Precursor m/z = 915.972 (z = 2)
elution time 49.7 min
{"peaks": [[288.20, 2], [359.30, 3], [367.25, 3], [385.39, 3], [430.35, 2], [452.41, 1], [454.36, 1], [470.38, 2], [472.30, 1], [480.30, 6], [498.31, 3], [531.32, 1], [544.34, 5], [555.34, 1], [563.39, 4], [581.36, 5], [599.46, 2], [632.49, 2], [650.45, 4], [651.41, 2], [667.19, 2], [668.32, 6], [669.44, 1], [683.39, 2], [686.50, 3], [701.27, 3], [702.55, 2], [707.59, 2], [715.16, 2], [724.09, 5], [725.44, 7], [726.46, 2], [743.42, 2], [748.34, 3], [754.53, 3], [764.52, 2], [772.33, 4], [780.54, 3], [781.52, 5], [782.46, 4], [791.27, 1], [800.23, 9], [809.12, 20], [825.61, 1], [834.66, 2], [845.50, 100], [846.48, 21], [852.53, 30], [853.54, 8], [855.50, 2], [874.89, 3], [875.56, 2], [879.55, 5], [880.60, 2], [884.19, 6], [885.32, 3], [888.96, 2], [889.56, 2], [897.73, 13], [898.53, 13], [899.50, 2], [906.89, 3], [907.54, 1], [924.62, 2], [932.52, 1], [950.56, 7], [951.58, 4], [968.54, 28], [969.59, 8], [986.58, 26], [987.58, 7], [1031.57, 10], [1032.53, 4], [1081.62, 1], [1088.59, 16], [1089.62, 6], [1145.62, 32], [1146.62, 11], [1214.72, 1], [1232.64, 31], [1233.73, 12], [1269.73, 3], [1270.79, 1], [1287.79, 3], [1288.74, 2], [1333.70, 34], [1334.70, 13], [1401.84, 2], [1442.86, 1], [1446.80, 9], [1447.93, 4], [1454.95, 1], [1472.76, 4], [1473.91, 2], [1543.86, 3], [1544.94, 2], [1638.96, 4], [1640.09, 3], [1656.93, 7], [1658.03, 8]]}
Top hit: TIGLLTSGGDAPGM(+15.99)NAAIR
Match confidence: 98%
Next best: nothing close
Modifications: oxidation on M14
Calculated mass: 1829.9305 Da
Cleavages seen: 15 of 18
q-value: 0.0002
Species: Clostridioides difficile
Neutral mass: 1829.929 Da
Residues whose order the peaks leave open: T1-I2, D10-A11, G13-M14
Marked peaks: y8 (845.50), y14 (1333.70), y12 (1145.62), y13 (1232.64), b11-H2O (968.54), b11 (986.58), y8 isotope (846.48), y17^2 (809.12), y11 (1088.59), y9-H2O or b10-NH3 (898.53), y14 isotope (1334.70), y13 isotope (1233.73), y12 isotope (1146.62), y10 (1031.57), y17-H2O^2 (800.23), y15 (1446.80), b11-H2O isotope (969.59), b18 isotope (1658.03), b11 isotope (987.58), b8-H2O (725.44), b18 (1656.93), y11 isotope (1089.62), b5-H2O (480.30), y5 (544.34), y15^2 (724.09), b6-H2O (581.36), y15 isotope (1447.93), y10 isotope (1032.53), b16 (1472.76), b18-H2O (1638.96), b17 (1543.86), y16^2 (780.54), b14 (1287.79), y7 (748.34), b5 (498.31), b4 (385.39), b14-H2O (1269.73), y3 (359.30), b18-H2O isotope (1640.09), b4-H2O (367.25), b7 (686.50), b6 (599.46), y4 (430.35), b16 isotope (1473.91), b8 (743.42), b8-H2O isotope (726.46), b14 isotope (1288.74), b17 isotope (1544.94), b14-H2O isotope (1270.79)

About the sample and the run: The specimen is from Clostridioides difficile 630. Cytosolic protein from sonicated cells, 14N sample mixed 1:1 with 15N heavy standard, SDS-PAGE with 10 gel slices, in-gel trypsin digestion, iRT peptides; nanoLC C18 80 min gradient, LTQ Orbitrap Velos Pro, top-20 DDA. Sample details: strain: 630Δerm; material: cells; extract: cytosolic protein fraction; medium: brain heart infusion (BHI) complex medium; time: late exponential phase; internal standard: 15N-labelled cells grown on 15N-CDCM. The digest was prepared with trypsin. The measurements used LTQ Orbitrap Velos as the mass spectrometer and CID for fragmentation. The fragment scans are low resolution (about ±0.5 m/z).